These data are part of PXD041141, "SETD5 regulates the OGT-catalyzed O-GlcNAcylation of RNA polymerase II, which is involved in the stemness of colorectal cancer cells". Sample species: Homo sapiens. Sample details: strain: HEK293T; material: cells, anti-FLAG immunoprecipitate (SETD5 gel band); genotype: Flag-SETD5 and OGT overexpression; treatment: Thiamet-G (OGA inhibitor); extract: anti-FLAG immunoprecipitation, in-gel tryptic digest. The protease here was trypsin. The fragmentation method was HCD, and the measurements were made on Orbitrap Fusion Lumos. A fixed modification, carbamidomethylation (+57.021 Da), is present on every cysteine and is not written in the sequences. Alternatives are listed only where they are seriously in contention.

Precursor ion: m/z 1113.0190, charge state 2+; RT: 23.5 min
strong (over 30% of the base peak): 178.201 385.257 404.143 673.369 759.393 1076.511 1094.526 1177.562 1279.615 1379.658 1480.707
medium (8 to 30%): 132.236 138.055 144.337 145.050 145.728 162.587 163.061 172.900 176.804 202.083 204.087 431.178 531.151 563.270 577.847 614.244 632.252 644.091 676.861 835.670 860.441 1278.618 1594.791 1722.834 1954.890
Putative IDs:
  SNSDVEITTTTSETPVGEETK	99%
Calculated mass: 2224.0230 Da; Error: +0.2 ppm; Matched intensity: 52%; Protein: Histone-lysine N-methyltransferase SETD5 (SETD5, Q9C0A6); Residues: 539-559; Precursor neutral mass: 2224.023 Da
Fragment assignments: 563.270 y5, 759.393 y7, 860.441 y8, 1076.511 y10, 1177.562 y11, 1278.618 y12, 1379.658 y13, 1480.707 y14, 1722.834 y16, 202.083 b2, 404.143 b4, 632.252 b6, 614.244 b6-H2O, 431.178 int. SDVE